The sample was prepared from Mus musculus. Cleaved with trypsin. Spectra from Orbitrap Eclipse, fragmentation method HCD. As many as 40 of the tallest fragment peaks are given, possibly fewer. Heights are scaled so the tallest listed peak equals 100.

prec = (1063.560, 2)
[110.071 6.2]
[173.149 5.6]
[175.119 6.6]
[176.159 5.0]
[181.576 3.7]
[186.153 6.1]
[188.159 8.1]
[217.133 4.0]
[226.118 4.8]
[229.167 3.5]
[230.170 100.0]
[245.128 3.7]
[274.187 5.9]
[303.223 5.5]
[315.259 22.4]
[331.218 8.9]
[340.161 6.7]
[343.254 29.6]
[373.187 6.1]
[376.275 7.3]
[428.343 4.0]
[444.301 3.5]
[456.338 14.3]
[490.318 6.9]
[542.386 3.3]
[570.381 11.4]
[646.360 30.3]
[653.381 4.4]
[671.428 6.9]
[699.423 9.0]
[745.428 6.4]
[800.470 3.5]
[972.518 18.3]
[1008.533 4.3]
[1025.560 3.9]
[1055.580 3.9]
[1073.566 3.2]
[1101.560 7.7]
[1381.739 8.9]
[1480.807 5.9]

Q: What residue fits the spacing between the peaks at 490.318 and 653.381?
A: That is a gap of 163.063, so it matches tyrosine (Y) (residue mass 163.063).

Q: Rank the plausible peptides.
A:
  (tmt)-LLNETGDEPFQYK(tmt)N: 99%

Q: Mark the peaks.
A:
230.17,intact tag
315.26,a1
343.25,b1
373.19,internal PFQ
428.34,a2
456.34,b2
490.32,y2
542.39,a3
570.38,b3
653.38,y3
671.43,a4
699.42,b4
800.47,b5
972.52,b7
1008.53,y6-NH3
1025.56,y6
1073.57,a8
1101.56,b8

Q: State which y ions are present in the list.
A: y2, y3 and y6.

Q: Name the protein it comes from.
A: Glutamine synthetase (Glul, P15105), residues 360 to 373 (shared; other genes: 1).